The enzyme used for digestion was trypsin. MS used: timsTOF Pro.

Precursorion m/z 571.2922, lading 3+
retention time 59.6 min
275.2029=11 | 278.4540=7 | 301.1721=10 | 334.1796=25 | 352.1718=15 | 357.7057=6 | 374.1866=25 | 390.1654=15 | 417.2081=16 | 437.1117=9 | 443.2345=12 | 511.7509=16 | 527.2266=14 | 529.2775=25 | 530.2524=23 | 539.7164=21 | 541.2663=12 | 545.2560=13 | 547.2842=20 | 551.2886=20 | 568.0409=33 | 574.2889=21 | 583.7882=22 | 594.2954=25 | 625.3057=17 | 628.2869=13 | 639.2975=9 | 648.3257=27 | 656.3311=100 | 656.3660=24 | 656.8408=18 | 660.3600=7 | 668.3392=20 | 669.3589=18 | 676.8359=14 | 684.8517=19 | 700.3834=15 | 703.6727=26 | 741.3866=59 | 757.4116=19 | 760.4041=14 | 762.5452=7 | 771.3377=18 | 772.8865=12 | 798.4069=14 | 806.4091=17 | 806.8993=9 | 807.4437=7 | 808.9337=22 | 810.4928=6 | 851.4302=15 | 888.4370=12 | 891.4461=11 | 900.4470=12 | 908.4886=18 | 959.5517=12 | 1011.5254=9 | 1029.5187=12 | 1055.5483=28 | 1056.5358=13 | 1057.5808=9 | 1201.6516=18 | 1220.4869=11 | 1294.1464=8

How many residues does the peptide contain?
Residue count: 14.

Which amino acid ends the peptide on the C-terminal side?
It is lysine (K).

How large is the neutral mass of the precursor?
It is 1710.855 Da, since (m/z − 1.00728) × 3 gives that value.

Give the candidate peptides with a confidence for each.
1. TEIGQQFTFIEDRK, very high, 99%

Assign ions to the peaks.
y10^2 = 656.3311 | y12^2 = 741.3866 | y8 = 1055.5483 | y4-H2O = 529.2775 | y4-NH3 = 530.2524 | y9-NH3^2 = 583.7882 | y4 = 547.2842 | y11^2 = 684.8517 | y7 = 908.4886 | y7-NH3 = 891.4461 | b6-H2O = 639.2975 | y5 = 660.3600 | y6 = 807.4437

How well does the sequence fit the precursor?
The error is -1.7 ppm relative to the theoretical m/z of 571.2932.